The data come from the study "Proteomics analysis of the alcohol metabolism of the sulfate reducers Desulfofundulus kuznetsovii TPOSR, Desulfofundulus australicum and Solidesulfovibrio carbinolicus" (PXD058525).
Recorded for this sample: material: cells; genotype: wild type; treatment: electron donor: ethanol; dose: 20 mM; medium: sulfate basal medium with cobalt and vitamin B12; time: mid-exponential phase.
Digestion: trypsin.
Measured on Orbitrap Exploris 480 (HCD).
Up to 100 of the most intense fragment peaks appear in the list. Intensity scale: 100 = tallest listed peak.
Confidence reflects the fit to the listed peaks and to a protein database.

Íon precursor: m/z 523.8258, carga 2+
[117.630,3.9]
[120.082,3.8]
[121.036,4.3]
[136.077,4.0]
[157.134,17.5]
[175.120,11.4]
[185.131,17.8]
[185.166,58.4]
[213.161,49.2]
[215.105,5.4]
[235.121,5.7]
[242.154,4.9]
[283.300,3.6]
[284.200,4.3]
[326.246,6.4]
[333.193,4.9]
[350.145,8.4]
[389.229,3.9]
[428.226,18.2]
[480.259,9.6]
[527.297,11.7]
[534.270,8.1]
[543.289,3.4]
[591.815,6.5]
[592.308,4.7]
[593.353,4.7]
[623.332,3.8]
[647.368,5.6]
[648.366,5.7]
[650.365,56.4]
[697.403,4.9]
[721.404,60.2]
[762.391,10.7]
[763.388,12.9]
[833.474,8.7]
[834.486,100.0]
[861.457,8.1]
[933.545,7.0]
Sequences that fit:
1) LVLAGLFSAR	99%
PTMs: none; Bonds covered: 6 of 9; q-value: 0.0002; Protein match: ABC transporter ATP-binding protein (C3Y92_13575, A0A4P6HLX5)
Ion assignments: 834.486 -> y8, 721.404 -> y7, 185.166 -> a2, 650.365 -> y6, 213.161 -> b2, 175.120 -> y1, 480.259 -> y4, 326.246 -> b3, 333.193 -> y3, 242.154 -> internal-LAG, 120.082 -> imm. F
Probably mixed in: ALVDLIMDR (2+), giving 185.131 -> b2, 284.200 -> b3, 534.270 -> y4, 762.391 -> y6, 861.457 -> y7